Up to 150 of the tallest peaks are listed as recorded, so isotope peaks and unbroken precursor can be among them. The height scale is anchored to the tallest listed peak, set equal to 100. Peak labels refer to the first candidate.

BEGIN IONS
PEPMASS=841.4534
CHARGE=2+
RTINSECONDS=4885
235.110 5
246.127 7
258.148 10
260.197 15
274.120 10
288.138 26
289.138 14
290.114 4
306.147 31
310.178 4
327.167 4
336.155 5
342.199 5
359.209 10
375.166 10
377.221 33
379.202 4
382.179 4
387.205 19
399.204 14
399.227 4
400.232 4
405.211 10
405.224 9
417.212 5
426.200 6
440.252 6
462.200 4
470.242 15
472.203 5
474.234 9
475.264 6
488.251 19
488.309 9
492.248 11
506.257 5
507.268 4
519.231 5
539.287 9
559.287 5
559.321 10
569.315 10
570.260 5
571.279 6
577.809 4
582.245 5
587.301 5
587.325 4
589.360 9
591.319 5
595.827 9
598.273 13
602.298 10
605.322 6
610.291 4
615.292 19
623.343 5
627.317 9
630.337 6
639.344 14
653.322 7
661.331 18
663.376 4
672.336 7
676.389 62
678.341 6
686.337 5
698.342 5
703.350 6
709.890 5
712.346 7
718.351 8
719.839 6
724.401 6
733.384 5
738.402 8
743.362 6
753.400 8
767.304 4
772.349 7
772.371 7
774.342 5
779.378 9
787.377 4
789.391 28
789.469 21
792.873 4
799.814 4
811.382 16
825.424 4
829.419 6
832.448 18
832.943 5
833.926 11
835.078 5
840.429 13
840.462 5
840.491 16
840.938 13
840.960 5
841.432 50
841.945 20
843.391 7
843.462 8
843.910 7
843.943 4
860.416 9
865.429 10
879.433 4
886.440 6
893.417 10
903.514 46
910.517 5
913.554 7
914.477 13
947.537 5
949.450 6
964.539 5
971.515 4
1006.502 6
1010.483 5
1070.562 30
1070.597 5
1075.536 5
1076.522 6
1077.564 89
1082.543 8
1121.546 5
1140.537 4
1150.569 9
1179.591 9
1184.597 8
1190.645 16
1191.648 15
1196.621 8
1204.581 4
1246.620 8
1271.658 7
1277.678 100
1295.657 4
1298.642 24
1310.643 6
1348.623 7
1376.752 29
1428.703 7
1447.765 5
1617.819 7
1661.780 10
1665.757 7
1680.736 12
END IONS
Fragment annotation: 235.110 is b2, 260.197 is y2, 288.138 is b3-H2O, 306.147 is b3, 377.221 is a4, 387.205 is b4-H2O, 405.211 is b4, 474.234 is b5-H2O, 488.309 is y4, 492.248 is b5, 539.287 is y9(2+), 587.325 is b6-H2O, 589.360 is y5, 595.827 is y10(2+), 605.322 is b6, 630.337 is y11-H2O(2+), 639.344 is y11(2+), 676.389 is y6, 724.401 is y13(2+), 779.378 is b7, 789.469 is y7, 832.448 is p-H2O(2+), 832.943 is p-H2O(2+) iso1, 865.429 is a8, 893.417 is b8, 903.514 is y8, 1006.502 is b9, 1075.536 is b10-H2O, 1076.522 is b10-NH3, 1077.564 is y9, 1190.645 is y10, 1191.648 is y10 iso1, 1277.678 is y11, 1376.752 is y12, 1447.765 is y13
Candidates, best first:
1) FSAVSLC[+71.0371]NISTEVLK	99%
Calculated monoisotopic mass: 1680.8757 Da | Intensity explained: 42% | Bonds covered: 11 of 14

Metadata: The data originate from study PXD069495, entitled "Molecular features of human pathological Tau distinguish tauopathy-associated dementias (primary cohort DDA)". Origin (species): Homo sapiens. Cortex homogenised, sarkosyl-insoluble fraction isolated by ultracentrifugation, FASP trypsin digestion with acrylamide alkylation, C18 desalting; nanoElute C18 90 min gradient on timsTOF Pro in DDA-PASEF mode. Experimental condition: material: cerebral cortex; clinical group: chronic traumatic encephalopathy; extract: sarkosyl-insoluble fraction. The enzyme used for digestion was trypsin. Acquisition was done on timsTOF Pro.